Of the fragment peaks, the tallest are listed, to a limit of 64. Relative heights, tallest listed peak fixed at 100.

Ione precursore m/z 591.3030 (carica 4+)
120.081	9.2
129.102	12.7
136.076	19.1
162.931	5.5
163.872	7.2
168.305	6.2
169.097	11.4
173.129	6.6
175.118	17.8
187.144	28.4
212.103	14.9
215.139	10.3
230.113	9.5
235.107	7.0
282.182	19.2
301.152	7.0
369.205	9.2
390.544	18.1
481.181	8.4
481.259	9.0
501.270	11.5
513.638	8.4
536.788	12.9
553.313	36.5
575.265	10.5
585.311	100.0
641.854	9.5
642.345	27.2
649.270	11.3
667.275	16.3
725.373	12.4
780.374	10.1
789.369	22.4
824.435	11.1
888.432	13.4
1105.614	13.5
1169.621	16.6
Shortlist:
1. YAIC[Carboxymethyl]SALAASALPALVM[Oxidation]SK[Carboxymethyl]GHR | 70%
2. another sequence or form | 30%
Neutral mass: 2361.183 Da
Labelled peaks: 585.311 [y10++], 553.313 [y10-CH4SO++], 642.345 [y5], 789.369 [y6], 282.182 [internal-ALP], 136.076 [imm. Y], 390.544 [y10+++], 175.118 [y1], 1169.621 [y10], 667.275 [b6], 212.103 [internal-AAS-H2O], 1105.614 [y10-CH4SO], 888.432 [y7], 536.788 [y9++], 725.373 [y6-CH4SO], 501.270 [y8++], 169.097 [internal-PA], 649.270 [b6-H2O], 780.374 [b7], 230.113 [internal-AAS], 641.854 [y11++], 369.205 [y3], 301.152 [internal-AASA], 235.107 [b2]

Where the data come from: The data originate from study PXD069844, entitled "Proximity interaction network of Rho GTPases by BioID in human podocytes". This sample is of Homo sapiens origin. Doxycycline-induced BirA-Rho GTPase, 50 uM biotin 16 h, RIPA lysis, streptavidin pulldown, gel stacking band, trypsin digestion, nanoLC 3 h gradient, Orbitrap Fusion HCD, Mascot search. Recorded for this sample: material: immortalized podocytes, streptavidin pulldown. Protease: trypsin. MS/MS acquired on Orbitrap Fusion.